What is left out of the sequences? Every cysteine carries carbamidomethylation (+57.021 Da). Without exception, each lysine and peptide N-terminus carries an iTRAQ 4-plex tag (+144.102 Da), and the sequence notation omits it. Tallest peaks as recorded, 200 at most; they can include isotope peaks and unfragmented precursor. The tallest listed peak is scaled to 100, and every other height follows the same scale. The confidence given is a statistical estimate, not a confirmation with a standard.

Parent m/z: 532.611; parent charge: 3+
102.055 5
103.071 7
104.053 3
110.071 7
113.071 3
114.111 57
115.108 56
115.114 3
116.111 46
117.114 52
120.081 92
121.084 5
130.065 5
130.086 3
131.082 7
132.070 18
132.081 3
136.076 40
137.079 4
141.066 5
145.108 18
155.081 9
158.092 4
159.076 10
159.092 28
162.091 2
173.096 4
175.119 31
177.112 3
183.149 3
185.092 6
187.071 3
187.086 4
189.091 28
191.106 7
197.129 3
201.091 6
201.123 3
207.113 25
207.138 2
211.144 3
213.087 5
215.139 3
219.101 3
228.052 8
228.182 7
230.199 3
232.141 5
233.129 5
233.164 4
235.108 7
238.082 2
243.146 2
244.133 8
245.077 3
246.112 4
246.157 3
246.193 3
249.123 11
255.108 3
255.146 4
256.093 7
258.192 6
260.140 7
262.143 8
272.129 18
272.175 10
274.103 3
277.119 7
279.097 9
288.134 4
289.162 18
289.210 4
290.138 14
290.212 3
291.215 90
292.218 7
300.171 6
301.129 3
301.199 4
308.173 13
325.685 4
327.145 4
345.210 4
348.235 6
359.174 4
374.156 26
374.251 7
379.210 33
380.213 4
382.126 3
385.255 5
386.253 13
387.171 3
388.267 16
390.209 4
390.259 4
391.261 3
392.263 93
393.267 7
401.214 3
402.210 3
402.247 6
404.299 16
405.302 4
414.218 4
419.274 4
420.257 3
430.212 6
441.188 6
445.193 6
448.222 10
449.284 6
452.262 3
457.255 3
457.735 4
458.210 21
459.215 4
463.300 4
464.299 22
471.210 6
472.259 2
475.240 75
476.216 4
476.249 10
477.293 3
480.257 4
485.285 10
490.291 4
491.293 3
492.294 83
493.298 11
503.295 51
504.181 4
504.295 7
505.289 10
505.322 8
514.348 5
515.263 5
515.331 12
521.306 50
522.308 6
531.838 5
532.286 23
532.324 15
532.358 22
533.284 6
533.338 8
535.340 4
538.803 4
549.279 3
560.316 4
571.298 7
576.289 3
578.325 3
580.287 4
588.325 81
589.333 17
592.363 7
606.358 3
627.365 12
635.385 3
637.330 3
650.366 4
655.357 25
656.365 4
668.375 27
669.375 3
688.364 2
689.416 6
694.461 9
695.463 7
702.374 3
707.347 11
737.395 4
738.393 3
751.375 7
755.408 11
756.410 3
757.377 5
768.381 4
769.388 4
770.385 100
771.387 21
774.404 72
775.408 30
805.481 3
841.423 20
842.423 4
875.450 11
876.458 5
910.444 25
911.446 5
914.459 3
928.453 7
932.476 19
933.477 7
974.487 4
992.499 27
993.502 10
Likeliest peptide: YALYDASFETK
Confidence in the match: very high, 99%
Share of listed intensity explained: 50%; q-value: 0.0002; Precursor neutral mass: 1594.811 Da; Residues whose order the peaks leave open: none
Ion assignments:
- 291.215: y1
- 392.263: y2
- 521.306: y3
- 668.375: y4
- 755.408: y5
- 308.173: b1
- 379.210: b2
- 492.294: b3
- 655.357: b4
- 770.385: b5
- 841.423: b6
- 928.453: b7
- 374.251: y2-H2O
- 503.295: y3-H2O
- 650.366: y4-H2O
- 325.685: y4-H2O++
- 737.395: y5-H2O
- 910.444: b7-H2O
- 464.299: a3
- 627.365: a4
- 131.082: internal AS-CO
- 141.066: internal AS-H2O
- 159.076: internal AS
- 187.071: internal DA
- 207.113: internal SF-CO
- 235.108: internal SF
- 249.123: internal FE-CO
- 256.093: internal DAS-H2O
- 274.103: internal DAS
- 277.119: internal FE
- 279.097: internal YD
- 102.055: immonium E
- 120.081: immonium F
- 136.076: immonium Y
- 145.108: whole tag
- 114.111: tag reporter
- 115.108: tag reporter
- 115.114: tag reporter
- 116.111: tag reporter
- 117.114: tag reporter
- 121.084: immonium F 13C
- 137.079: immonium Y 13C
- 292.218: y1 13C
- 380.213: b2 13C
- 393.267: y2 13C
- 493.298: b3 13C
- 504.295: y3-H2O 13C
- 522.308: y3 13C
- 656.365: b4 13C
- 669.375: y4 13C
- 738.393: y5-H2O 13C
- 756.410: y5 13C
- 771.387: b5 13C
- 842.423: b6 13C
- 911.446: b7-H2O 13C

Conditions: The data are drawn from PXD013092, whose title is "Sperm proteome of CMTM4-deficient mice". Organism: Mus musculus. Conditions of this sample: material: sperm; itraq mix: Cmtm4 knockout and wild type. The peptides result from digestion with trypsin. MS instrument: Q Exactive.